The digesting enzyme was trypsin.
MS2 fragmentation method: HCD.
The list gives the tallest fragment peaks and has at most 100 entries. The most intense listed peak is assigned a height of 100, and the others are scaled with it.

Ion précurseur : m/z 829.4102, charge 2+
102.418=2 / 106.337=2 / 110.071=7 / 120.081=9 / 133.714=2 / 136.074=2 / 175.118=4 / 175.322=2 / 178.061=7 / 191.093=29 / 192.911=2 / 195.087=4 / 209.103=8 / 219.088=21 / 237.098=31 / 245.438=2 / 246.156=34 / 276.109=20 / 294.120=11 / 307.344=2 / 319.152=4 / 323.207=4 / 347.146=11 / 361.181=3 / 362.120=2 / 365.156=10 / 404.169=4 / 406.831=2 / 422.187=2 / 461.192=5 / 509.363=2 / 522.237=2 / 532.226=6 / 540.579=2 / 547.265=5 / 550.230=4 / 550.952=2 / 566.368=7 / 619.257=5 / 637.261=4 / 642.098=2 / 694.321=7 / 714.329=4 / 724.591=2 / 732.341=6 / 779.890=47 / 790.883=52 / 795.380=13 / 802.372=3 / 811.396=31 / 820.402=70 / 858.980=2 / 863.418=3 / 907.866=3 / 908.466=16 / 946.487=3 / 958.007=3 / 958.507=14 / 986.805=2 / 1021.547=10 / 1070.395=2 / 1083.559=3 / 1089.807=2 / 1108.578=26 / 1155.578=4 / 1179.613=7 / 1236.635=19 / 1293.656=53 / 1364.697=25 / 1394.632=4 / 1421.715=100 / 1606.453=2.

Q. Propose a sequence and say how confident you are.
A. [Acetyl]-GHGAGGASILTFWDAR
Posterior probability: 99%
Alternatives: nothing close

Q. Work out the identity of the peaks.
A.
* 110.071 = imm(H)
* 120.081 = imm(F)
* 175.118 = y1
* 195.087 = internal HG
* 209.103 = a2
* 219.088 = b2-H2O
* 237.098 = b2
* 246.156 = y2
* 276.109 = b3-H2O
* 294.120 = b3
* 347.146 = b4-H2O
* 361.181 = y3
* 365.156 = b4
* 404.169 = b5-H2O
* 461.192 = b6-H2O
* 522.237 = a7
* 532.226 = b7-H2O
* 547.265 = y4
* 550.230 = b7
* 619.257 = b8-H2O
* 637.261 = b8
* 732.341 = b9-H2O
* 779.890 = y15 2+
* 795.380 = y6
* 820.402 = precursor-H2O 2+
* 908.466 = y7
* 1021.547 = y8
* 1108.578 = y9
* 1179.613 = y10
* 1236.635 = y11
* 1293.656 = y12
* 1364.697 = y13
* 1394.632 = b14-H2O
* 1421.715 = y14